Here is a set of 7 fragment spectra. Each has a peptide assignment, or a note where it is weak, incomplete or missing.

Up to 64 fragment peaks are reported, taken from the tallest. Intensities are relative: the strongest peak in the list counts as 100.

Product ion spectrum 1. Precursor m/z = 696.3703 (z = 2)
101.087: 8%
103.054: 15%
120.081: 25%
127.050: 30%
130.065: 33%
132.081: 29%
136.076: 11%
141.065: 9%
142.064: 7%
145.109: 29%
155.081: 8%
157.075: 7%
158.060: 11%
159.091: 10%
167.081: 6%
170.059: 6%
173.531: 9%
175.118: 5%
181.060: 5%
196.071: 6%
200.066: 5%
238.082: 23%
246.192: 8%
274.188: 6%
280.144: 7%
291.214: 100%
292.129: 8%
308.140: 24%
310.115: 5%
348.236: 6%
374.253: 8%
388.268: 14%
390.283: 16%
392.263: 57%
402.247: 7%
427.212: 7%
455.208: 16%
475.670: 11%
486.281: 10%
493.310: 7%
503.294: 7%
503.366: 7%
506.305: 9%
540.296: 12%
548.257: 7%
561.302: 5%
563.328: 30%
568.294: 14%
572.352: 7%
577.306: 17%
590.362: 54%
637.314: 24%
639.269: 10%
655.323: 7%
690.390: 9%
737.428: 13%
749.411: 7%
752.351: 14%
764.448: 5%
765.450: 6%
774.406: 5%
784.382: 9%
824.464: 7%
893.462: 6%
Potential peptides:
  [iTRAQ4plex]-M[Dioxidation]FLSFPTTK[iTRAQ4plex] (confidence 90%)
Cleavages seen: 8 of 8 | Neutral mass: 1390.726 Da
Explained peaks:
immonium F 120.081
tag ion 145.109
y1-NH3 274.188
a1 280.144
y1 291.214
b1 308.140
y2-H2O 374.253
y2 392.263
a2 427.212
b2 455.208
y3 493.310
a3 540.296
b3 568.294
y4-H2O 572.352
y4 590.362
b4-H2O 637.314
b4 655.323
y5 737.428
b5-H2O 784.382
y6 824.464

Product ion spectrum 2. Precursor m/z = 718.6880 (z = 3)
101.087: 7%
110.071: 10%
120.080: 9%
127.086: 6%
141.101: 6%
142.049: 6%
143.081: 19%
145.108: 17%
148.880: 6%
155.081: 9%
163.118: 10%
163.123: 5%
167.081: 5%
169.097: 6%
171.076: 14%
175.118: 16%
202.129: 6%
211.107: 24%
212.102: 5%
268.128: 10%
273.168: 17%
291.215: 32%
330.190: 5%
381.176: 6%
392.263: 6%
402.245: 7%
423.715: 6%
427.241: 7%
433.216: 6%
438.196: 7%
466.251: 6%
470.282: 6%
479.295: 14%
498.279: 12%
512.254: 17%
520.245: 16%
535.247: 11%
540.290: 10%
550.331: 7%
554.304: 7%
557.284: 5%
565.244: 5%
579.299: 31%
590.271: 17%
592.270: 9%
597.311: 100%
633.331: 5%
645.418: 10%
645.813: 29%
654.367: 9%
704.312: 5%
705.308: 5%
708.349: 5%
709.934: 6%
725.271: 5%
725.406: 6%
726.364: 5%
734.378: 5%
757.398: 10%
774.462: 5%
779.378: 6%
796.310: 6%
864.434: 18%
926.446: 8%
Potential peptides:
  [iTRAQ4plex]-QGPP[Oxidation]GPP[Oxidation]GPP[Oxidation]GPP[Oxidation]SFP[Oxidation]GPHR (confidence 65%)
Neutral mass: 2153.042 Da
Explained peaks:
immonium H 110.071
immonium F 120.080
int. GP-CO 127.086
int. P[Oxidation]G-CO 143.081
tag ion 145.108
int. GP 155.081
int. P[Oxidation]G 171.076
y1 175.118
int. PP[Oxidation] 211.107
int. GPP[Oxidation] 268.128
b1 273.168
b2 330.190
int. P[Oxidation]GPP[Oxidation] 381.176
b3 427.241
int. P[Oxidation]GPP[Oxidation]G 438.196
y4 466.251
y9²⁺ 512.254
int. PP[Oxidation]GPP[Oxidation]G 535.247
b4 540.290
y5 579.299
b5 597.311
y12²⁺ 645.813
y6 726.364
y15²⁺ 779.378
b8 864.434
y8 926.446

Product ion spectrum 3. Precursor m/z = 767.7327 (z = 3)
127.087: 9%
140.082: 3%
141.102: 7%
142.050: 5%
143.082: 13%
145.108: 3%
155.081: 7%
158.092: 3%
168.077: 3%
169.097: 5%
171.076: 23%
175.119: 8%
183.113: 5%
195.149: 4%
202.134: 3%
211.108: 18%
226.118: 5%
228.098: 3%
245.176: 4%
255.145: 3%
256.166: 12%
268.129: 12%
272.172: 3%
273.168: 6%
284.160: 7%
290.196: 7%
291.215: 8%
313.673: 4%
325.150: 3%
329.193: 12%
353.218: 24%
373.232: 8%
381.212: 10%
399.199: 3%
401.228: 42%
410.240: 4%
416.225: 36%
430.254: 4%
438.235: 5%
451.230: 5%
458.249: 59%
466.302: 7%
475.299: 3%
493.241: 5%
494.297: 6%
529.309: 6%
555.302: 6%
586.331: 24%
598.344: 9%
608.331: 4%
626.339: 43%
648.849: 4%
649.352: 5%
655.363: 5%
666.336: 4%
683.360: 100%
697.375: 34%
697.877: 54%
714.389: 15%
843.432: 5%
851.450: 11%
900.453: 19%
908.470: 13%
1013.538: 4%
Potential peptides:
  [iTRAQ4plex]-GAQGPAGPAGPP[Oxidation]GLIGEQGISGPR (confidence 70%)
Neutral mass: 2300.176 Da
Explained peaks:
int. GP-CO 127.087
int. PA-CO 141.102
int. P[Oxidation]G-CO 143.082
tag ion 145.108
int. GP 155.081
y1-NH3 158.092
int. PA 169.097
int. P[Oxidation]G 171.076
y1 175.119
int. PP[Oxidation]-CO 183.113
int. PP[Oxidation] 211.108
int. GPA 226.118
a2 245.176
y2-NH3 255.145
int. GPP[Oxidation] 268.129
y2 272.172
b2 273.168
int. P[Oxidation]GL 284.160
int. GPP[Oxidation]G 325.150
y3 329.193
a3 373.232
int. PP[Oxidation]GL 381.212
y4-NH3 399.199
b3 401.228
y4 416.225
a4 430.254
int. PAGPAG 451.230
b4 458.249
int. PAGPP[Oxidation]G 493.241
int. PP[Oxidation]GLI 494.297
y5 529.309
b5 555.302
y6 586.331
a6 598.344
b6-H2O 608.331
b6 626.339
y13²⁺ 648.849
y13²⁺ isotope 649.352
a7 655.363
b7-NH3 666.336
b7 683.360
y14²⁺ 697.375
y14²⁺ isotope 697.877
y7 714.389
y8 843.432
b9 851.450
y9 900.453
b10 908.470
y10 1013.538

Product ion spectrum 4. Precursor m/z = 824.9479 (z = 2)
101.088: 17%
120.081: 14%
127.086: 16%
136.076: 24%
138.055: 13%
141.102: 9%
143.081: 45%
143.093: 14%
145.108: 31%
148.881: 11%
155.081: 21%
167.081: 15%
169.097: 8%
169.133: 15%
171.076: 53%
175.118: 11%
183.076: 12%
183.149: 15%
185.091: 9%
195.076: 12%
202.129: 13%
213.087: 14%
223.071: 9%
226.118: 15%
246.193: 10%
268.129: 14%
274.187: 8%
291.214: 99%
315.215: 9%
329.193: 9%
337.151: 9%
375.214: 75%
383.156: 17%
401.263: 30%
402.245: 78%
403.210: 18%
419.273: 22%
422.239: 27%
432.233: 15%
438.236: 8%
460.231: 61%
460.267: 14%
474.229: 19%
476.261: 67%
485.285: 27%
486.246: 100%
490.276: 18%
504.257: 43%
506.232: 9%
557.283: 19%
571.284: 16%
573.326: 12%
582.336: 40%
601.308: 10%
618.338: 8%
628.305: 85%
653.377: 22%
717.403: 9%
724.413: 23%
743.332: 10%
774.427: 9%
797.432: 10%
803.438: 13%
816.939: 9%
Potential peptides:
  [iTRAQ4plex]-E[Dehydrated]FTPPVQAAYQK[iTRAQ4plex] (confidence 85%)
Cleavages seen: 9 of 11 | Neutral mass: 1647.881 Da
Explained peaks:
immonium F 120.081
immonium Y 136.076
int. AA 143.081
tag ion 145.108
y1-NH3 274.187
y1 291.214
a2 375.214
y2-H2O 401.263
y2-NH3 402.245
b2 403.210
y2 419.273
int. PPVQ 422.239
a3 476.261
b3-H2O 486.246
b3 504.257
y9²⁺ 573.326
y3 582.336
b4 601.308
y4 653.377
y5 724.413
b6 797.432

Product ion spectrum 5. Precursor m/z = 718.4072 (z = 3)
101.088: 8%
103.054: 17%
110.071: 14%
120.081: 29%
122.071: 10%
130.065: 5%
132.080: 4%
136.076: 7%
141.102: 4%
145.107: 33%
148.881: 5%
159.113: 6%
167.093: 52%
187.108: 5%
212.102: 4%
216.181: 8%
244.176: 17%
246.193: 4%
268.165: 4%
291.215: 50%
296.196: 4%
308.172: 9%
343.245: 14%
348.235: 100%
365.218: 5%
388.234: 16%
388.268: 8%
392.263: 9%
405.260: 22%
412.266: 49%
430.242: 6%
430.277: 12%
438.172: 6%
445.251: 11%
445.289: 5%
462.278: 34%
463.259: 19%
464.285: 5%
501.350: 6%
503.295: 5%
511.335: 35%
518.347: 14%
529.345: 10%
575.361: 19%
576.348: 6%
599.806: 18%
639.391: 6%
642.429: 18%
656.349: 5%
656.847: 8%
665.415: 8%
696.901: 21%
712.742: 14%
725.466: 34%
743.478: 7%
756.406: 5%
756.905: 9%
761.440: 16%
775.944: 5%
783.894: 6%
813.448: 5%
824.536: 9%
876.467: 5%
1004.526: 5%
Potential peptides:
  [iTRAQ4plex]-VVSVLTVLH[Carbamidomethyl]QDWLNGK[iTRAQ4plex] (confidence 90%)
Cleavages seen: 15 of 15 | Neutral mass: 2152.200 Da
Explained peaks:
immonium H 110.071
tag ion 145.107
int. VS-CO 159.113
int. VS 187.108
a1 216.181
b1 244.176
y1 291.215
int. LH[Carbamidomethyl] 308.172
b2 343.245
y2 348.235
b3-H2O 412.266
b3 430.277
int. H[Carbamidomethyl]QD 438.172
y3-NH3 445.251
y3 462.278
a4 501.350
b4-H2O 511.335
b4 529.345
y4 575.361
y8²⁺ 599.806
b10²⁺ 639.391
b5 642.429
y9²⁺ 656.349
y9²⁺ isotope 656.847
b11²⁺ 696.901
prec-NH3³⁺ 712.742
b6-H2O 725.466
b6 743.478
y11²⁺ 756.406
y5 761.440
b7-H2O 824.536
y6 876.467
y7 1004.526

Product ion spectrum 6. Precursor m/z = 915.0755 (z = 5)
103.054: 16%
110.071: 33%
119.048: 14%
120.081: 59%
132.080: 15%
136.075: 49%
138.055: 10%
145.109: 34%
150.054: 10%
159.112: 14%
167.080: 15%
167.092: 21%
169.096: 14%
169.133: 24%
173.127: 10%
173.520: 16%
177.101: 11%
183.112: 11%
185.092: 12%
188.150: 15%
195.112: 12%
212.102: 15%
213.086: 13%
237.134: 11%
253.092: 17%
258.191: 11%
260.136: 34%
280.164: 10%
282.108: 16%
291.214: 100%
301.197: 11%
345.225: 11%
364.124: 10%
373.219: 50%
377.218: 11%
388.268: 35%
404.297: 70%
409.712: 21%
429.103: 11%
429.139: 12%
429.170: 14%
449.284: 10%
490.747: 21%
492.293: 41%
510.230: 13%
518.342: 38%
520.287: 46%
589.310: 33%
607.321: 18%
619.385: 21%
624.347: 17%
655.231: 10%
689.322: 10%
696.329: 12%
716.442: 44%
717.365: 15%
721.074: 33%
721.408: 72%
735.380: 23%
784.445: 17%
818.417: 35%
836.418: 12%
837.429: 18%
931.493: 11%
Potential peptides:
  [iTRAQ4plex]-DLFSQTLYTVSVSAVHDEGESPPVTAQETTRPVPAPTNLK[iTRAQ4plex] as its M+1 isotope (confidence 85%)
  [iTRAQ4plex]-DLFSQTLYTVSVSAVHDEGESPPVTAQ[Deamidated]ETTRPVPAPTNLK[iTRAQ4plex] (confidence 5%)
Cleavages seen: 13 of 39 | Neutral mass: 4570.341 Da (M+1 peak)
Explained peaks (top candidate):
immonium H 110.071
immonium F 120.081
immonium Y 136.075
tag ion 145.109
int. SP-H2O 167.080
int. PA 169.096
int. SP 185.092
int. PP 195.112
int. VH 237.134
int. HD 253.092
b1 260.136
y1 291.214
y4-H2O²⁺ 301.197
a2 345.225
b2 373.219
y2 404.297
a3 492.293
y3 518.342
b3 520.287
b4-H2O 589.310
b4 607.321
y4 619.385
y5 716.442
b5-H2O 717.365
y19³⁺ 721.074
y19³⁺ isotope 721.408
b5 735.380
y13²⁺ 784.445
b6-H2O 818.417
b6 836.418
b6 isotope 837.429
b7-H2O 931.493

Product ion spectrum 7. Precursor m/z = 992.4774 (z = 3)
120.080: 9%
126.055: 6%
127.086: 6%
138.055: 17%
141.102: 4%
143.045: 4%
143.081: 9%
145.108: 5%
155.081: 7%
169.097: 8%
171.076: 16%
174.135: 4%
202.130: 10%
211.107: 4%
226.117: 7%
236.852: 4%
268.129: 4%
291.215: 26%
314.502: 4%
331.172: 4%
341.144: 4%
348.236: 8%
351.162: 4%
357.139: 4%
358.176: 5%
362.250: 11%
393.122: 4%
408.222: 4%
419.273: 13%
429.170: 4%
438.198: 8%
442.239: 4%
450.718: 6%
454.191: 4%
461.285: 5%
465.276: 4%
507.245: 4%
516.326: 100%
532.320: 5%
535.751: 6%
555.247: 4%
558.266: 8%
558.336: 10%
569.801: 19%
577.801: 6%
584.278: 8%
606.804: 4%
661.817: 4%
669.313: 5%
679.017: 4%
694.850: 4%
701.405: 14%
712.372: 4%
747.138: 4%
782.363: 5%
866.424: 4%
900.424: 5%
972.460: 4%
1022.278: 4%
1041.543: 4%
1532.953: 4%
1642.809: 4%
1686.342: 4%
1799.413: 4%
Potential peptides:
  [iTRAQ4plex]-GAP[Oxidation]GDRGEP[Oxidation]GPP[Oxidation]GPAGFAGPPGADGQPGAK[iTRAQ4plex] (confidence 35%)
Neutral mass: 2974.410 Da
Explained peaks:
immonium F 120.080
int. GP-CO 127.086
int. PA-CO 141.102
int. P[Oxidation]G-CO 143.081
tag ion 145.108
int. GP 155.081
int. PA 169.097
int. P[Oxidation]G 171.076
a1 174.135
b1 202.130
int. PP[Oxidation] 211.107
int. QP 226.117
int. P[Oxidation]GP 268.129
y1 291.215
int. PGAD 341.144
int. AP[Oxidation]GD 357.139
y2 362.250
y3 419.273
int. P[Oxidation]GPP[Oxidation]G 438.198
b8²⁺ 450.718
b9²⁺ 507.245
y4 516.326
b10²⁺ 535.751
b5 558.266
y11²⁺ 569.801
b11²⁺ 584.278
b13²⁺ 669.313
y6 701.405
b8 900.424
y10 1041.543

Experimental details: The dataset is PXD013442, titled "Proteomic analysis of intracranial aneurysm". This sample is of Homo sapiens origin. Conditions of this sample: material: brain vessel tissue; groups in itraq mix: control and three intracranial aneurysm subgroups (pooled). Peptides were produced with trypsin as the protease. Acquisition: HCD on LTQ Orbitrap.